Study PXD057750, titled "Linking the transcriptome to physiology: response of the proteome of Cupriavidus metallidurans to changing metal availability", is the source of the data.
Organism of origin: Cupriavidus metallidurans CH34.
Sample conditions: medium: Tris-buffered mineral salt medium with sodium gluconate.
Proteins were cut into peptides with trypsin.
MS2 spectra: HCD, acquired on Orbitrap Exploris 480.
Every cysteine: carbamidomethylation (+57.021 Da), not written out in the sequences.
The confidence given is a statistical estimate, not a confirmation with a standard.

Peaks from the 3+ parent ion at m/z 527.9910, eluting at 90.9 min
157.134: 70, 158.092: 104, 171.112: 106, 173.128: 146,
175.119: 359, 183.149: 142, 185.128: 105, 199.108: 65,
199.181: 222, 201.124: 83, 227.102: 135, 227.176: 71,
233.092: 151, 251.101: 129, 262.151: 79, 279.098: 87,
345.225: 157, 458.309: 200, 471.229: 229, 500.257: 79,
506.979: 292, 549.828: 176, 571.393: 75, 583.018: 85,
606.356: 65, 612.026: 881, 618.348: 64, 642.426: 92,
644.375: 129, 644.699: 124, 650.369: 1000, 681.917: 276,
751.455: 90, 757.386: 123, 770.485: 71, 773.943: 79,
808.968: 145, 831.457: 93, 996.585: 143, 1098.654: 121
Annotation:
1098.654: y10
549.828: y10 2+
227.176: b2 +II
199.181: a2
Putative peptide: IIASVPEISKIANVK 60%
Probable second peptide in the scan: YDSLDRPLRPEQAILGLR/4 at m/z 528.80, with y1 175.119, b2 279.098, y3 345.225, y4 458.309, y5 571.393, y6 642.426, y7 770.485, y9 996.585